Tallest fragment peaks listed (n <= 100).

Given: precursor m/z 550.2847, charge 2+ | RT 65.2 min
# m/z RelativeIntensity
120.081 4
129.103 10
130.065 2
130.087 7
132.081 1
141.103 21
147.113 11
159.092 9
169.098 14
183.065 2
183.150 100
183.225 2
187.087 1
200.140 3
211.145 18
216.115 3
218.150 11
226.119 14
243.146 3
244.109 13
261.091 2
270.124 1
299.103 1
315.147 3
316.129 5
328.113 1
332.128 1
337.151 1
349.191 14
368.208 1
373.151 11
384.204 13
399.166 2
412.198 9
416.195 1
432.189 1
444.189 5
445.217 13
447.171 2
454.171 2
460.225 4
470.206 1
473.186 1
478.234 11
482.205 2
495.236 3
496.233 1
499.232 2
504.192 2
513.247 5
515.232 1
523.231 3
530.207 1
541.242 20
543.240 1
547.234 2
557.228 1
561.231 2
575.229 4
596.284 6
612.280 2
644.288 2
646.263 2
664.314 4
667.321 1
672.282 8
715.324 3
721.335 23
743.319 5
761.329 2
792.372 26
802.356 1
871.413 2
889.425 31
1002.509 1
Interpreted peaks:
- 129.103: y1-18
- 130.087: y1-17
- 141.103: int PA-28
- 147.113: y1
- 159.092: imm(W)
- 169.098: int PA
- 183.150: a2
- 200.140: y2-18
- 211.145: b2
- 216.115: int GW-28
- 218.150: y2
- 226.119: int PAG
- 244.109: int GW
- 261.091: int EM
- 315.147: int AGW
- 316.129: int WE
- 332.128: int EMA
- 349.191: y3
- 373.151: int GWE
- 412.198: int PAGW
- 444.189: int AGWE
- 445.217: y8^2
- 447.171: int WEM
- 460.225: y4-18
- 478.234: y4
- 504.192: int GWEM
- 541.242: int PAGWE
- 664.314: y5
- 672.282: int PAGWEM
- 721.335: y6
- 792.372: y7
- 871.413: y8-18
- 889.425: y8
- 1002.509: y9
Hits: {"PLPAGWEMAK": "99%"}
Modified residues: none
Elemental formula: C51H78N12O13S
Monoisotopic mass: 1098.5532 Da
Precursor error: +1.5 ppm
Species: Homo sapiens
Precursor neutral mass: 1098.555 Da
Order not shown by the fragments: none

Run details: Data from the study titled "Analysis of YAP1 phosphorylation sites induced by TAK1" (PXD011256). Taxon: Homo sapiens. Anti-Flag immunoprecipitation of YAP from transfected HEK293T cells, trypsin digestion 16 h, C18 ZipTip desalting; nano-LC (Easy nLC, 12 cm C18 1.9 µm column) on LTQ Orbitrap Elite; label-free phosphosite quantitation by extracted ion chromatograms. Sample details: strain: HEK293T; material: cells; genotype: Flag-YAP with HA-TAK1 overexpression; extract: anti-Flag immunoprecipitate (YAP). Proteins were subjected to digestion with trypsin. Acquired on LTQ Orbitrap Elite with HCD.